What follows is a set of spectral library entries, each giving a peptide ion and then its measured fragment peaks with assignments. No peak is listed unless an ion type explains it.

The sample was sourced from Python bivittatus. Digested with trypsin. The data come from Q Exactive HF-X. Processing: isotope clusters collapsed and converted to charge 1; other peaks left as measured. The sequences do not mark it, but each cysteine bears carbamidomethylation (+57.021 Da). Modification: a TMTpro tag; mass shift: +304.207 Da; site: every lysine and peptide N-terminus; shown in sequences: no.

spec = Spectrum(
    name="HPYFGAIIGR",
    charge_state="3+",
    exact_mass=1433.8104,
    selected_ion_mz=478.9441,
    peaks=[(110.072, 17, "imm. H"), (112.087, 2, "imm. R-NH3"), (120.081, 8, "imm. F"), (136.076, 11, "imm. Y"), (158.092, 4, "y1-NH3"), (175.119, 13, "y1"), (205.097, 4, "internal FG"), (215.114, 5, "y2-NH3"), (221.640, 10, "b1^2"), (232.140, 5, "y2"), (233.128, 50, "internal PY-CO"), (242.150, 7, "internal GAI"), (261.123, 14, "internal PY"), (276.134, 10, "internal FGA"), (305.214, 17, "intact tag"), (328.198, 7, "y3-NH3"), (345.224, 8, "y3"), (355.234, 2, "internal GAII"), (368.160, 2, "internal YFG"), (389.218, 5, "internal FGAI"), (408.192, 1, "internal PYF"), (414.278, 41, "a1"), (439.197, 2, "internal YFGA"), (442.273, 100, "b1"), (458.308, 7, "y4"), (529.346, 8, "y5"), (536.251, 2, "internal PYFGA"), (539.325, 11, "b2"), (586.367, 46, "y6"), (674.394, 49, "a3"), (702.389, 6, "b3"), (716.406, 1, "y7-NH3"), (733.435, 72, "y7"), (821.463, 1, "a4"), (849.457, 1, "b4"), (896.499, 29, "y8"), (906.480, 6, "b5"), (977.515, 2, "b6"), (993.552, 16, "y9")]
)
Reliability: 99%

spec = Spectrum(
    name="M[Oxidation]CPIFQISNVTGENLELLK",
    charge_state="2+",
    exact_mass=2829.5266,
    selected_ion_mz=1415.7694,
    peaks=[(305.214, 25, "intact tag"), (451.319, 100, "y1"), (452.250, 26, "b1"), (548.281, 20, "b2-CH4SO"), (564.403, 55, "y2"), (612.280, 23, "b2"), (677.488, 36, "y3"), (758.418, 28, "b4-CH4SO"), (794.421, 12, "a4"), (806.530, 29, "y4"), (822.416, 28, "b4"), (905.486, 21, "b5-CH4SO"), (919.614, 15, "y5"), (941.487, 5, "a5"), (969.486, 26, "b5"), (1033.545, 29, "b6-CH4SO"), (1033.659, 21, "y6"), (1097.543, 34, "b6"), (1101.614, 8, "y17-NH3^2"), (1146.628, 25, "b7-CH4SO"), (1210.628, 28, "b7"), (1219.719, 35, "y8"), (1233.655, 8, "b8-CH4SO"), (1297.654, 7, "b8"), (1320.764, 35, "y9"), (1347.705, 11, "b9-CH4SO"), (1419.829, 8, "y10"), (1446.771, 15, "b10-CH4SO"), (1510.769, 13, "b10"), (1533.871, 13, "y11"), (1547.819, 7, "b11-CH4SO"), (1620.912, 30, "y12"), (2009.121, 10, "y15"), (2830.535, 43, "precursor")]
)
Reliability: 99%

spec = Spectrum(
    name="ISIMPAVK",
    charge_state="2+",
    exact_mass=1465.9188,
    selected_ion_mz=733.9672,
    peaks=[(169.097, 4, "internal PA"), (201.123, 2, "internal SI"), (268.165, 3, "internal PAV"), (305.214, 27, "intact tag"), (390.304, 26, "a1"), (418.298, 48, "b1"), (451.320, 51, "y1"), (487.320, 6, "b2-H2O"), (505.331, 40, "b2"), (550.389, 20, "y2"), (590.420, 15, "a3"), (600.404, 15, "b3-H2O"), (618.414, 46, "b3"), (621.426, 6, "y3"), (718.479, 100, "y4"), (721.460, 9, "a4"), (749.455, 56, "b4"), (849.519, 27, "y5"), (889.550, 3, "a6"), (917.545, 14, "b6"), (962.602, 5, "y6"), (988.613, 2, "a7"), (1016.612, 12, "b7"), (1049.635, 17, "y7"), (1466.923, 65, "precursor")]
)
Reliability: 99%

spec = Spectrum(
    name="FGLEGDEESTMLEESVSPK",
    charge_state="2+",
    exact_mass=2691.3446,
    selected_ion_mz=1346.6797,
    peaks=[(305.214, 12, "intact tag"), (424.288, 6, "a1"), (451.320, 21, "y1"), (452.283, 18, "b1"), (509.304, 9, "b2"), (548.373, 100, "y2"), (594.393, 5, "a3"), (617.394, 4, "y3-H2O"), (622.388, 12, "b3"), (635.405, 54, "y3"), (723.436, 2, "a4"), (734.473, 9, "y4"), (751.431, 21, "b4"), (808.455, 3, "b5"), (821.505, 16, "y5"), (923.479, 24, "b6"), (932.535, 2, "y6-H2O"), (950.547, 10, "y6"), (1052.521, 13, "b7"), (1079.590, 9, "y7"), (1181.564, 20, "b8"), (1192.673, 7, "y8"), (1250.582, 2, "b9-H2O"), (1268.597, 8, "b9"), (1323.720, 3, "y9"), (1351.633, 12, "b10-H2O"), (1369.643, 8, "b10"), (1424.764, 3, "y10"), (1472.685, 2, "a11"), (1482.673, 7, "b11-H2O"), (1500.685, 12, "b11"), (1511.791, 4, "y11"), (1613.771, 13, "b12"), (1640.839, 2, "y12"), (1742.813, 11, "b13"), (1769.882, 3, "y13"), (1871.856, 9, "b14"), (1940.879, 3, "b15-H2O"), (1941.917, 5, "y15"), (1958.887, 6, "b15"), (2029.954, 2, "a16"), (2039.946, 9, "b16-H2O"), (2057.957, 5, "b16"), (2070.973, 2, "y16"), (2126.985, 3, "b17-H2O"), (2144.987, 9, "b17"), (2241.074, 2, "y18")]
)
Reliability: 99%